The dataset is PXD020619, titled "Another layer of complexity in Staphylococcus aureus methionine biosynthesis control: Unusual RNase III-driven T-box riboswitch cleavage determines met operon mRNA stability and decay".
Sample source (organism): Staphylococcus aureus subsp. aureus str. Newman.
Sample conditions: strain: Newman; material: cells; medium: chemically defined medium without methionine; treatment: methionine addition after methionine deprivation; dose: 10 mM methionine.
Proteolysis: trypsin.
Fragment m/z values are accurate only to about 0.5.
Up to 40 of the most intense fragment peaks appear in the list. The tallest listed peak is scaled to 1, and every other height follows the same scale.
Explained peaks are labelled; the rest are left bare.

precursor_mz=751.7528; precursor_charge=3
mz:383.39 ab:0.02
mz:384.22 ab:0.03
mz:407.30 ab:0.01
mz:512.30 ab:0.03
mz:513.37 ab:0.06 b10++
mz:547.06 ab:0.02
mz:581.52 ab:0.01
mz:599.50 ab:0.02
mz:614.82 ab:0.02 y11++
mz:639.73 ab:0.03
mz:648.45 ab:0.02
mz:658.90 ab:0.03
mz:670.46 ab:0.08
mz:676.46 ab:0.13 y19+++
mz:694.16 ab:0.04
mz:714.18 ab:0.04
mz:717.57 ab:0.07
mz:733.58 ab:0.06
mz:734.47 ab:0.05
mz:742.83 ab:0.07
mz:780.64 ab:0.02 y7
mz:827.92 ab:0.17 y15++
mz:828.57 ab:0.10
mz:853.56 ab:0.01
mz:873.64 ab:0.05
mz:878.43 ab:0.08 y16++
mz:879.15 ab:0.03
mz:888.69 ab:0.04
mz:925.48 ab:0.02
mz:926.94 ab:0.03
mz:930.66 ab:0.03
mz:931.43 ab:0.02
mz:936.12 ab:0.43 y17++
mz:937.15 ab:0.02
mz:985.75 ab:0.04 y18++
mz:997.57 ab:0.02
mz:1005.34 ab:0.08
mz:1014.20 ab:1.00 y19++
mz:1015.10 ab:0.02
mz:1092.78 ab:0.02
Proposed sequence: LIGVDTPETVK(+8)PNTPVQPFGK(+8)
How sure: highly likely, 90%
PTMs: a heavy SILAC label on K11 and a heavy SILAC label on K21; Chemical formula: C90[13C]12H165N21[15N]4O31; Monoisotopic mass: 2252.2387 Da; Explained intensity: 64%; From protein: Thermonuclease (nuc, A0A0H3KG86); Organism: Staphylococcus aureus; Measured neutral mass: 2252.237 Da; Order taken from the database: P7-V10, K11-T14, P15-K21